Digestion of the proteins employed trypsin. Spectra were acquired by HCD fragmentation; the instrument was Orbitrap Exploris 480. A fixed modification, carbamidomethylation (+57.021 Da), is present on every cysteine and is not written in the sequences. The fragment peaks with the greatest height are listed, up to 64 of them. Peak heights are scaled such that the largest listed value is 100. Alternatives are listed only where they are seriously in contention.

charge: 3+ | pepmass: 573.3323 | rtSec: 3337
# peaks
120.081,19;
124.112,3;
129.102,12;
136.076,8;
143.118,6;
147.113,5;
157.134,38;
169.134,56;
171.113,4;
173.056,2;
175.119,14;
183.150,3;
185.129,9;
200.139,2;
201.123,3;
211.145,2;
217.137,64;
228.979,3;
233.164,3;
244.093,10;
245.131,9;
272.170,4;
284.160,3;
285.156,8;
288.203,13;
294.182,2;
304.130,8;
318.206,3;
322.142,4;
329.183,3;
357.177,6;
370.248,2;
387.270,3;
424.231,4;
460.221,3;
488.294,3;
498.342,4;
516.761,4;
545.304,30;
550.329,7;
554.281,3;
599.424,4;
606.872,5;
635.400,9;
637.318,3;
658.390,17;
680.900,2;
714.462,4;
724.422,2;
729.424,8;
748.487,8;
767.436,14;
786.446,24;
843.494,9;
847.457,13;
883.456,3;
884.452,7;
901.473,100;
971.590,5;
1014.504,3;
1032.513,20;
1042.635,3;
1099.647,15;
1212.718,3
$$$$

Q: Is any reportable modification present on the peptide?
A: No, none.

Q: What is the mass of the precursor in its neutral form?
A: 1716.975 Da, the result of (m/z minus 1.00728) times 3.

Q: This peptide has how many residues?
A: 16 residues in total.

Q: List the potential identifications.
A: AISSFIGAKEDLVVIR (prob. 0.99)

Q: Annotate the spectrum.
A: 175.12 y1; 288.20 y2; 387.27 y3; 599.42 y5; 843.49 y7; 971.59 y8; 1042.64 y9; 1099.65 y10; 550.33 y10++; 606.87 y11++; 767.44 y14++; 185.13 b2; 370.25 y3-NH3; 157.13 a2; 304.13 int(SSF-H2O); 322.14 int(SSF); 329.18 int(AKE); 120.08 imm. F

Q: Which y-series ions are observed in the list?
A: y1, y2, y3, y5, y7, y8, y9, y10, y11 and y14.